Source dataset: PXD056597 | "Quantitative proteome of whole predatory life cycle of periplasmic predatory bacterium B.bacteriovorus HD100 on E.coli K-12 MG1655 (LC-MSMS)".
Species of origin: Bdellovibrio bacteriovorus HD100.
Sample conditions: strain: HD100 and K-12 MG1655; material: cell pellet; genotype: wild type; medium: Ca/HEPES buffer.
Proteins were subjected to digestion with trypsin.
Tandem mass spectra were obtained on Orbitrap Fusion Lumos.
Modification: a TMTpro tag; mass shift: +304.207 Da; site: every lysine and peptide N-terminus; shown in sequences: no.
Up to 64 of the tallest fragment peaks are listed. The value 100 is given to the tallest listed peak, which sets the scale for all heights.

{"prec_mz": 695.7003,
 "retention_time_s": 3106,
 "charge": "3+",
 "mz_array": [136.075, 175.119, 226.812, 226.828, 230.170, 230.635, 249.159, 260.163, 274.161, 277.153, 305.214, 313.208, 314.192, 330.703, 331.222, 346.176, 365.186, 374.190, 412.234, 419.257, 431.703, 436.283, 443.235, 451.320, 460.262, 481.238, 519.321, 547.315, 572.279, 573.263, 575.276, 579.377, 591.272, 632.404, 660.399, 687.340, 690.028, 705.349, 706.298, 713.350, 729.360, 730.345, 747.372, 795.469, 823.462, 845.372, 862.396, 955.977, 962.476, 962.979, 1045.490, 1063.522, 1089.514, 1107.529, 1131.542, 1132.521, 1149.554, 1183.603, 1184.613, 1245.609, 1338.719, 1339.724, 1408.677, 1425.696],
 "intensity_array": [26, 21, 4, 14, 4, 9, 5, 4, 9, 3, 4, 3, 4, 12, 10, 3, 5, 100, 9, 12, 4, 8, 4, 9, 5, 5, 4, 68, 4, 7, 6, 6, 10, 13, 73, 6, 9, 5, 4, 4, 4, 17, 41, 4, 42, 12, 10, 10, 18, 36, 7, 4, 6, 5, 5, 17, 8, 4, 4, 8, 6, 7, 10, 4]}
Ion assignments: 175.119 -> y1; 331.222 -> y2; 460.262 -> y3; 230.635 -> y3 2+; 747.372 -> y6; 374.190 -> y6 2+; 862.396 -> y7; 431.703 -> y7 2+; 481.238 -> y8 2+; 1149.554 -> y10; 575.276 -> y10 2+; 1425.696 -> y12; 713.350 -> y12 2+; 419.257 -> b1; 547.315 -> b2; 660.399 -> b3; 823.462 -> b4; 1338.719 -> b9; 313.208 -> y2-H2O; 314.192 -> y2-NH3; 443.235 -> y3-NH3; 572.279 -> y4-NH3; 729.360 -> y6-H2O; 730.345 -> y6-NH3; 365.186 -> y6-H2O 2+; 845.372 -> y7-NH3; 1045.490 -> y9-NH3; 1131.542 -> y10-H2O; 1132.521 -> y10-NH3; 1245.609 -> y11-NH3; 1408.677 -> y12-NH3; 519.321 -> a2; 632.404 -> a3; 795.469 -> a4; 690.028 -> prec-NH3 3+; 249.159 -> IY-CO internal; 277.153 -> IY internal; 136.075 -> imm Y; 305.214 -> tag ion; 1339.724 -> b9 M+1
Match: NQIYISTVDGTEERR (secure, 99%)
Modified residues: only the fixed ones
Elemental formula: C82[13C]7H146N24[15N]2O31
Monoisotopic mass: 2084.0823 Da
Intensity explained: 75%
Backbone bonds with an ion: 11 of 14
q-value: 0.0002
Protein: Tol-Pal system protein TolB (tolB, Q6MRB2)
Protein's organism: Bdellovibrio bacteriovorus
Residues the ladder does not order: S6-T7, G10-E12